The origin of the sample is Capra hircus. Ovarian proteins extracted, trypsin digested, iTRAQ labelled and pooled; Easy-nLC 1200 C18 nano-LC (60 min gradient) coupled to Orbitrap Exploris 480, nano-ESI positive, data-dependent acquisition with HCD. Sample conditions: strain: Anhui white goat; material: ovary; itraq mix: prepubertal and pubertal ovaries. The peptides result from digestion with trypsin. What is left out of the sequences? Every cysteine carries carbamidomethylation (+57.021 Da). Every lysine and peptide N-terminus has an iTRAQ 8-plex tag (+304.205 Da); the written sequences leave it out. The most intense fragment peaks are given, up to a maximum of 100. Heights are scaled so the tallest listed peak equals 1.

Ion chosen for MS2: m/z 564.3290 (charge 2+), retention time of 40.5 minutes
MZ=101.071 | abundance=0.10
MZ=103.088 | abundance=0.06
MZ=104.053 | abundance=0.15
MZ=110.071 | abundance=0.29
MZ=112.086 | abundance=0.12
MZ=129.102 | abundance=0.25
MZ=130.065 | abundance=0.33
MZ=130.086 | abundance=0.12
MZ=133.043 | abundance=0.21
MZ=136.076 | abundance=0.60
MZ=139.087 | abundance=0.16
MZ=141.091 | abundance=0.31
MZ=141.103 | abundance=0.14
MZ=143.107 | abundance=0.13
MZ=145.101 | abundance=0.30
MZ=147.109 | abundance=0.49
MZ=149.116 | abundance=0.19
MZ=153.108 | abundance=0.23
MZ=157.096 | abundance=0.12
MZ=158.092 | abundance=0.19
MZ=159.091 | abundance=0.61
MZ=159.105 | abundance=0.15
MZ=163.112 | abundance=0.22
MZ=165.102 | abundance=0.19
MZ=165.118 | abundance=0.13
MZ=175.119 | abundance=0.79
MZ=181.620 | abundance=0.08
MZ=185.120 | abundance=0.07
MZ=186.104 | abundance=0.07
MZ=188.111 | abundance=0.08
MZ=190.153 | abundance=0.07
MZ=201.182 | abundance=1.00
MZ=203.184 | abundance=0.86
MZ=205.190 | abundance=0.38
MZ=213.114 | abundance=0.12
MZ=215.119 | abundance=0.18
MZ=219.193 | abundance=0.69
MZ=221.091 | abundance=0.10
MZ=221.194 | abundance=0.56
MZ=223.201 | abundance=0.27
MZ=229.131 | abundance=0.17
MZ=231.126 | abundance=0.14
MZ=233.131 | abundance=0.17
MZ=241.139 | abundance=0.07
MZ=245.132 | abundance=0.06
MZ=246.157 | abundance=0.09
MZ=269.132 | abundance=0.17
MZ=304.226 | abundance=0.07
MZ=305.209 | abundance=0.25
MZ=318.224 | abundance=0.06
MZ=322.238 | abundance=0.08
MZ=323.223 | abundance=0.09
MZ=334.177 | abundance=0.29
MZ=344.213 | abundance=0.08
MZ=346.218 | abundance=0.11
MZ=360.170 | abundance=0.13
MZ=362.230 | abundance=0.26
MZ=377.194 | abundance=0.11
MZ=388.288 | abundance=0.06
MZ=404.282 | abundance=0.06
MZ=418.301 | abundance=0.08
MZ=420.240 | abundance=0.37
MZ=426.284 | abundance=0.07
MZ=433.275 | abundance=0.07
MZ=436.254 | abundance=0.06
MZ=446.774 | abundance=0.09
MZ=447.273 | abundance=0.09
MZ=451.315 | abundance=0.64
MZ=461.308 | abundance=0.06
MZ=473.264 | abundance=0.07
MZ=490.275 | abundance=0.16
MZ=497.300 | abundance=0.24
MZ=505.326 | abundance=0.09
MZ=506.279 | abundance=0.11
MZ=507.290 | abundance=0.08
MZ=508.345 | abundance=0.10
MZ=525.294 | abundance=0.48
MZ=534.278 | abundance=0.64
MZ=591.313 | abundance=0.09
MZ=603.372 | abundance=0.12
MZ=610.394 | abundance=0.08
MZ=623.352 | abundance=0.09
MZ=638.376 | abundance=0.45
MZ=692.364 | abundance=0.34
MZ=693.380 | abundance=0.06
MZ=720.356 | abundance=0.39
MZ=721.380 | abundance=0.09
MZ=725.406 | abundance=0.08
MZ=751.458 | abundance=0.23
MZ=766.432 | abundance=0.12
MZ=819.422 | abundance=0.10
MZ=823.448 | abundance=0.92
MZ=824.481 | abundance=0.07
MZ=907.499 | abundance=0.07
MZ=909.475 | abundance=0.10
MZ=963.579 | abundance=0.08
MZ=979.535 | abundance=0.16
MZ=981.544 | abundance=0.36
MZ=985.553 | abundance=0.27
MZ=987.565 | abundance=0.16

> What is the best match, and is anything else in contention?
1. GYILMAR [firm, 99%]

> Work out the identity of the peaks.
175.119 is y1; 246.157 is y2; 377.194 is y3; 490.275 is y4; 603.372 is y5; 766.432 is y6; 362.230 is b1; 525.294 is b2; 638.376 is b3; 751.458 is b4; 158.092 is y1-NH3; 229.131 is y2-NH3; 360.170 is y3-NH3; 507.290 is b2-H2O; 497.300 is a2; 610.394 is a3; 104.053 is imm(M); 112.086 is imm(R-NH3); 136.076 is imm(Y); 305.209 is whole tag

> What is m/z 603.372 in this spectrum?
For m/z 603.372, the assignment is y5: the last 5 residues (ILMAR), charge 1+.

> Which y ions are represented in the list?
y1, y2, y3, y4, y5 and y6.